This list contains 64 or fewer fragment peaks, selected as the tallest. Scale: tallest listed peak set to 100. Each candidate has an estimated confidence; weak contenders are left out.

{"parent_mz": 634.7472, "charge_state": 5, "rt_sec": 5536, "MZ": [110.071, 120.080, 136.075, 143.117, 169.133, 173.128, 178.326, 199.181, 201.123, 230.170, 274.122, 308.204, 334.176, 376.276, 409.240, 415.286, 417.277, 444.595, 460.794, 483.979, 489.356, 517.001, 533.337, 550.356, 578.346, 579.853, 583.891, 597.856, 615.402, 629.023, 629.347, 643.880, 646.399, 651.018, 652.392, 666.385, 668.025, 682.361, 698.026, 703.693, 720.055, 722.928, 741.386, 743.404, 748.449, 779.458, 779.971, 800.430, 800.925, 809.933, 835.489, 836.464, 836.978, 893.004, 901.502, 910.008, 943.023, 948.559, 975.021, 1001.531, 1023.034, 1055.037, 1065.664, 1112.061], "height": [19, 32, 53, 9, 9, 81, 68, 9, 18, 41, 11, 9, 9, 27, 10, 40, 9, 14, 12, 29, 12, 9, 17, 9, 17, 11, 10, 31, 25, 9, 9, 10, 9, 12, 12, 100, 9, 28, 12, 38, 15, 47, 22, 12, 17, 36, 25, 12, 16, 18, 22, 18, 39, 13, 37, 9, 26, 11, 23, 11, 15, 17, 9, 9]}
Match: SLGK(tmt)YGIIC(cam)M(ox)EDLIHEIYTVGK(tmt)R
ID confidence: near certain, 99%
PTMs: a TMT 6/10/11-plex tag on K4, carbamidomethylation on C9, oxidation on M10 and a TMT 6/10/11-plex tag on K22
Formula: C136[13C]8H235N33[15N]2O40S2
Precursor error: -2.7 ppm
Protein: Large ribosomal subunit protein uL30 (RPL7, P18124)
Position in protein: 178-200
Protein's organism: Homo sapiens
Precursor neutral mass: 3168.700 Da
Order not shown by the fragments: S1-L2, G3-K4, Y5-G6, I17-R23
Fragment ions: Imm-H = 110.07; Imm-Y = 136.08; a2+ = 173.13; b2+ = 201.12; cleaved tag = 230.17; internal IC(cam) = 274.12; b4++ = 308.20; internal YGI = 334.18; b6-H2O++ = 409.24; internal GK(tmt) = 415.29; y9+++ = 444.60; y7++ = 533.34; internal GK(tmt)Y = 578.35; y8++ = 597.86; b4+ = 615.40; y9++ = 666.39; y15+++ = 703.69; y10++ = 722.93; y16+++ = 741.39; y11++ = 779.46; b6+ = 835.49; y12++ = 836.98; y13++ = 901.50; y14-CH4SO++ = 943.02; b7+ = 948.56; y14++ = 975.02; y15-CH4SO++ = 1023.03; y15++ = 1055.04; y7+ = 1065.66

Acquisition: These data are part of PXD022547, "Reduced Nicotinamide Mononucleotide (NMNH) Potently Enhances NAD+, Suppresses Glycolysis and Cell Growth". The sample material stems from Homo sapiens. Sample details: material: cultured cells. Proteolysis: trypsin. The fragmentation method was HCD, and the measurements were made on Orbitrap Fusion Lumos.